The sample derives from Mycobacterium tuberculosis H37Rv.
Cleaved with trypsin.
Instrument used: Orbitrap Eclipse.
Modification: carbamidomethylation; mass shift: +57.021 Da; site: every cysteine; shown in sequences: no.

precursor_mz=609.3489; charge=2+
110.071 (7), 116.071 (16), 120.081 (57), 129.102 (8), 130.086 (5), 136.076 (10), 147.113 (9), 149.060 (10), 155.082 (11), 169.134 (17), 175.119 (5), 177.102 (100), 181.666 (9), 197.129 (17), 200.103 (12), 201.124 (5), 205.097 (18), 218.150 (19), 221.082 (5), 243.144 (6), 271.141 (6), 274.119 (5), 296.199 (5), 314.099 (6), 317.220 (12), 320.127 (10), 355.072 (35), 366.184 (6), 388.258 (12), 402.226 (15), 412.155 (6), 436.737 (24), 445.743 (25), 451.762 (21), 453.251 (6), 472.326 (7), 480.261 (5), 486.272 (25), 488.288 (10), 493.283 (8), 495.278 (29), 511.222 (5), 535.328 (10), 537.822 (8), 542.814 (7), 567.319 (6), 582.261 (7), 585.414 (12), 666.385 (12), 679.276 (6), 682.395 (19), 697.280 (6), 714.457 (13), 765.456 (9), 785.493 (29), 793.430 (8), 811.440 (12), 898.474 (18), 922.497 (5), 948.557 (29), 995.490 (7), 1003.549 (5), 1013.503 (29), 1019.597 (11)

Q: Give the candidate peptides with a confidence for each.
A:
1. VPVEQLVHSLP 0.99

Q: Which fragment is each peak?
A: y1 (116.071); y4 (453.251); y8 (922.497); b2 (197.129); b3 (296.199); b6 (666.385); b7 (765.456); b8(2+) (451.762); b9(2+) (495.278); b9-H2O(2+) (486.272); b10-H2O(2+) (542.814); a2 (169.134); internal PVEQL (567.319); immonium H (110.071)
Likely also present: GFDSEFFAVAK/2 at m/z 609.30, with y1 (147.113); b2 (205.097); y2 (218.150); y3 (317.220); b3 (320.127); y4 (388.258); y5 (535.328); y6 (682.395); y7 (811.440); y8 (898.474); y9 (1013.503)